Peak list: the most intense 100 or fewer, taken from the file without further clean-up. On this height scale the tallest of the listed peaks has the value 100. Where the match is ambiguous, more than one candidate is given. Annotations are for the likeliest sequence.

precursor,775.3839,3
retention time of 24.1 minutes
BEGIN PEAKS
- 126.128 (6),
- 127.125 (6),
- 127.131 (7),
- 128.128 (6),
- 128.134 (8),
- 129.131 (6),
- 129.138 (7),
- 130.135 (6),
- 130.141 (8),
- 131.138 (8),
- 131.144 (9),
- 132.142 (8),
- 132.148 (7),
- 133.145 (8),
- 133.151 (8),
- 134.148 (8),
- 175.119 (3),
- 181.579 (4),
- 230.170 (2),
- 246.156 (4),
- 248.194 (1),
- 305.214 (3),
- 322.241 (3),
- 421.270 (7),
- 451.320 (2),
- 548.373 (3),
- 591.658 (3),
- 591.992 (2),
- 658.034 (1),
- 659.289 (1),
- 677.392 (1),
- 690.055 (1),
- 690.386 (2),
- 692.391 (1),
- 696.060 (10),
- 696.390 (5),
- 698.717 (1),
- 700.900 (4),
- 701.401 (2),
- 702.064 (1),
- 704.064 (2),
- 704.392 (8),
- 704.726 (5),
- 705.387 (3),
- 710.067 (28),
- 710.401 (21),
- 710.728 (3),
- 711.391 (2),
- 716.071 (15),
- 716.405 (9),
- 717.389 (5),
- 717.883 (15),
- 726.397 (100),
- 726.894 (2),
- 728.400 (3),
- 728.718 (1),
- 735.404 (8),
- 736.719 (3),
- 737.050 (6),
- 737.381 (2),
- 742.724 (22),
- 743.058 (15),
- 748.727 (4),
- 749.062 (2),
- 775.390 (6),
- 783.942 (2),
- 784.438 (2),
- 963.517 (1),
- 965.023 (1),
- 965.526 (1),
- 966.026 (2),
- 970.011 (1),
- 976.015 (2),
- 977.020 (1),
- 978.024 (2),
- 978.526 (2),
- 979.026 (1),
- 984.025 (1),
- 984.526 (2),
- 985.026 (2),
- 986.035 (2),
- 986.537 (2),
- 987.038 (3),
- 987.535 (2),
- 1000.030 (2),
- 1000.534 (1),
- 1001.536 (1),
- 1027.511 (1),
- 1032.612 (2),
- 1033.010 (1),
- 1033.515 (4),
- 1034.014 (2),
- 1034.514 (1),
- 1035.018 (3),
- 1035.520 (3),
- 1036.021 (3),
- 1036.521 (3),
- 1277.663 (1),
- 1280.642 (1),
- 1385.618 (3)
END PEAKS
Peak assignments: 126.128 -> reporter; 127.125 -> reporter; 127.131 -> reporter; 128.128 -> reporter; 128.134 -> reporter; 129.131 -> reporter; 129.138 -> reporter; 130.135 -> reporter; 130.141 -> reporter; 131.138 -> reporter; 131.144 -> reporter; 132.142 -> reporter; 132.148 -> reporter; 133.145 -> reporter; 133.151 -> reporter; 134.148 -> reporter; 175.119 -> y1; 246.156 -> y2; 305.214 -> cleaved tag; 692.391 -> y9-NH3++; 700.900 -> y9++; 701.401 -> y9++ isotope; 735.404 -> y10-H3PO4++; 742.724 -> precursor-H3PO4+++; 743.058 -> precursor-H3PO4+++ isotope; 775.390 -> precursor+++; 1032.612 -> y6
Proposed peptide: [TMTpro]-S[Phospho]RES[Phospho]PRDQK[TMTpro]PEAR (prob. 0.90)
Protein's organism: Mus musculus
Precursor neutral mass: 2323.130 Da
Residues the ladder does not order: S1-S4, P5-D7, Q8-E11

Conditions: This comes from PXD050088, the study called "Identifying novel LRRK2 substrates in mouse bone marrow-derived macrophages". Material from Mus musculus was analysed. Experimental condition: material: bone marrow-derived macrophages. Peptides were generated by digestion with trypsin. Fragmentation by HCD; spectra measured on Orbitrap Eclipse.